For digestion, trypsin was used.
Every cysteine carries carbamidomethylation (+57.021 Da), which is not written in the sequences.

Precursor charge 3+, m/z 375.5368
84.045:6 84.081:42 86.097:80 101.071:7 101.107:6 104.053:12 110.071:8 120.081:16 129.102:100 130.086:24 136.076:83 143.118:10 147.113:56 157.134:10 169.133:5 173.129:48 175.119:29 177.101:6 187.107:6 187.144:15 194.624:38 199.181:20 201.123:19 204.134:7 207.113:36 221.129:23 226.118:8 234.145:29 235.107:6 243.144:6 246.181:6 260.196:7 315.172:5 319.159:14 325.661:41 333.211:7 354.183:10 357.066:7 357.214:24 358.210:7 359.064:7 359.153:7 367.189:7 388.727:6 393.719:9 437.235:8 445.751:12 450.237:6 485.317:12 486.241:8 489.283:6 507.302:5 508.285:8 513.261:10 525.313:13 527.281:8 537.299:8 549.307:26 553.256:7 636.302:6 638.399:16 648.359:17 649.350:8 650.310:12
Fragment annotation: 129.102: y1-H2O | 136.076: imm(Y) | 86.097: imm(L/I) | 147.113: y1 | 84.081: imm(K-NH3) | 207.113: a2 | 234.145: y2 | 130.086: y1-NH3 | 648.359: y6 | 445.751: y8(2+) | 527.281: y9(2+) | 333.211: y3 | 235.107: b2 | 388.727: y7(2+) | 101.107: imm(K)
Candidate peptides:
1) AYNKSDLVSK - 99%
Molecular formula: C49H81N13O17 | Precursor error: +1.1 ppm | Backbone bonds with an ion: 7 of 9 | Measured neutral mass: 1123.589 Da | Residues the ladder does not order: S5-L7